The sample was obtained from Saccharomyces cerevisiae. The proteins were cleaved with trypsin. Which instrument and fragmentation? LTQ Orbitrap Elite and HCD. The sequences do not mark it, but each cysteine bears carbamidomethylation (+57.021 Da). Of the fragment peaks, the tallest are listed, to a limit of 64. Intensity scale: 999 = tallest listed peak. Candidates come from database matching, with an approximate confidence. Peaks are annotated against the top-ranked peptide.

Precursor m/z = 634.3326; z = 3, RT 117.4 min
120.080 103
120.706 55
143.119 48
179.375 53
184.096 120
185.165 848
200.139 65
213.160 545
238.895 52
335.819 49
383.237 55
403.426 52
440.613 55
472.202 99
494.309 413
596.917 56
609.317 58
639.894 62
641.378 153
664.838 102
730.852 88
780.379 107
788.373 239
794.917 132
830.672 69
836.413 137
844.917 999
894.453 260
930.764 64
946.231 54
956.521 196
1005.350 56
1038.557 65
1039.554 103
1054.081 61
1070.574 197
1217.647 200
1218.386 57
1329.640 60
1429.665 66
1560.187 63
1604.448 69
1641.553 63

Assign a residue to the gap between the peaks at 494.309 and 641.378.
Subtraction gives 147.069, which matches the residue mass of phenylalanine (F) (147.068).

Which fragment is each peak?
y(13)++ (844.92), a(2) (185.17), b(2) (213.16), y(4) (494.31), y(14)++ (894.45), y(12)++ (788.37), y(9) (1217.65), y(8) (1070.57), y(7) (956.52), y(5) (641.38), y(13)-NH3++ (836.41), F immonium (120.08), y(10)-NH3++ (664.84), int IDDQ (472.20), y(9)++ (609.32)

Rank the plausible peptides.
* LVIDDQFNSK[+100.0160]FPHIK [0.99]